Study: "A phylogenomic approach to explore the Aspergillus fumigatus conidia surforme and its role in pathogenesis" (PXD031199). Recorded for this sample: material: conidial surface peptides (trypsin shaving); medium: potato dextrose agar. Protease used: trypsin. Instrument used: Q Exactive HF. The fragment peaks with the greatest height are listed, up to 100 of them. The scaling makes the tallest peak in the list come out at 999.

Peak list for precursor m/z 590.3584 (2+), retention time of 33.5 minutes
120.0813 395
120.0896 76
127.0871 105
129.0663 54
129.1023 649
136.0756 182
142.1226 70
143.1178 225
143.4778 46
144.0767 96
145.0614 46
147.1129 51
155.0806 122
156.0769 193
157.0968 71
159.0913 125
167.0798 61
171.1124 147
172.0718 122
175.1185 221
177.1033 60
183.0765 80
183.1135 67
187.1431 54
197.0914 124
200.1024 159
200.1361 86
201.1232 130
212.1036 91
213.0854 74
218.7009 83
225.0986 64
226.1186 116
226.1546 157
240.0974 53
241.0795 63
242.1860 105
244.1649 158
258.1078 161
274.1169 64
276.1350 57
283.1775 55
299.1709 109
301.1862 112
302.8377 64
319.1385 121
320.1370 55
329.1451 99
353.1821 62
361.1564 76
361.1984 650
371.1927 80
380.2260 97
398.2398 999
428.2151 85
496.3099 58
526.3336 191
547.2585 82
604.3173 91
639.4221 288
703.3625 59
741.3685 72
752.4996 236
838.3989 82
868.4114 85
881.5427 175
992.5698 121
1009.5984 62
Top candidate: VAQEILKPGPK (confidence 95%)
Modifications: none | Precursor mass error: -0.1 ppm | Matched intensity: 45% | Backbone bonds with an ion: 9 of 10 | Measured neutral mass: 1178.702 Da | Residues whose order the peaks leave open: V1-A2
Ions assigned: 129.1023 y1-H2O; 143.1178 a2; 147.1129 y1; 171.1124 b2; 226.1546 y2-H2O; 244.1649 y2; 283.1775 y3-H2O; 299.1709 b3; 301.1862 y3; 329.1451 internal AQE; 353.1821 internal QEI-H2O; 371.1927 internal QEI; 380.2260 y4-H2O; 398.2398 y4; 428.2151 b4; 526.3336 y5; 639.4221 y6; 752.4996 y7; 881.5427 y8; 992.5698 y9-NH3; 1009.5984 y9